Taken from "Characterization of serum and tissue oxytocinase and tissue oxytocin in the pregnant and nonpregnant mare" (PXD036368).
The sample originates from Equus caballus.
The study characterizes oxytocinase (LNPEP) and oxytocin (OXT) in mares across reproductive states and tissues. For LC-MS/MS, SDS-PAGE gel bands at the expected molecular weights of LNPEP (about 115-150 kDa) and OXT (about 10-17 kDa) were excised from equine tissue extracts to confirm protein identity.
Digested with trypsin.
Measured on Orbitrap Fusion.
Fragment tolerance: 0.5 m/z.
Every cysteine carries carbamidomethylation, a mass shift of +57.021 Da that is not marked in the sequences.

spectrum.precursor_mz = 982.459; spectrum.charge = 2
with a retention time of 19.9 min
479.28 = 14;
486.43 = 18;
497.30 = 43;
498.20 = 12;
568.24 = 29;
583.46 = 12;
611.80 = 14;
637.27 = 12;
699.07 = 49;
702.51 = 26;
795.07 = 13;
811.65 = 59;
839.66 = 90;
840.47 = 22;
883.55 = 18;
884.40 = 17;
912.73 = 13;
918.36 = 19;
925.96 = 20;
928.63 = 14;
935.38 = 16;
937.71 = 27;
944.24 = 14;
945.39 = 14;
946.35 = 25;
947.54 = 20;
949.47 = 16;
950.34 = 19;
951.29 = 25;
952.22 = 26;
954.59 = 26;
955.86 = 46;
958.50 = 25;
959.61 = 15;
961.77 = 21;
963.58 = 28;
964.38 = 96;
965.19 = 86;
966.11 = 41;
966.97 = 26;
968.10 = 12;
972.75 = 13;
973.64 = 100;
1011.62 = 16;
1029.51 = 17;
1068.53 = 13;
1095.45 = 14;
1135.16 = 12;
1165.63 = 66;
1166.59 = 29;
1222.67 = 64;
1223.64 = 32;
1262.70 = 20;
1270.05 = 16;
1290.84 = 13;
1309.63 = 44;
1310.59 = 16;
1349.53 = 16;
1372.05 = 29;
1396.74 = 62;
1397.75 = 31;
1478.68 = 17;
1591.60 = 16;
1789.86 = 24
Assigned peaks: 486.43 [y(4)] | 702.51 [y(6)] | 839.66 [y(7)] | 954.59 [y(8)] | 1011.62 [y(9)] | 1068.53 [y(10)] | 1165.63 [y(11)] | 583.46 [y(11)²⁺] | 1222.67 [y(12)] | 611.80 [y(12)²⁺] | 1309.63 [y(13)] | 1396.74 [y(14)] | 699.07 [y(14)²⁺] | 811.65 [y(17)²⁺] | 883.55 [y(19)²⁺] | 497.30 [b(6)] | 568.24 [b(7)] | 1262.70 [b(15)] | 1349.53 [b(16)] | 1478.68 [b(17)] | 1591.60 [b(18)] | 1789.86 [b(20)] | 479.28 [b(6)-H2O] | 637.27 [b(8)-H2O] | 935.38 [b(12)-H2O] | 973.64 [prec-H2O²⁺] | 498.20 [b(6) iso1] | 840.47 [y(7) iso1] | 1166.59 [y(11) iso1] | 1223.64 [y(12) iso1] | 1310.59 [y(13) iso1] | 1397.75 [y(14) iso1]
Ranked matches: {"(pyro)-QSSGPGASSGPGGDHSELVVR": "near certain, 99%"}
Mods: cyclisation to pyroglutamate on the N-terminus; Chemical formula: C80H126N26O32; Calculated monoisotopic mass: 1962.9031 Da; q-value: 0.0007; Protein: Elongation factor 1-delta (EEF1D, A0A9L0TMX3); Residues: 491-511; Order not shown by the fragments: Q1-S2, S3-G4, P5-G6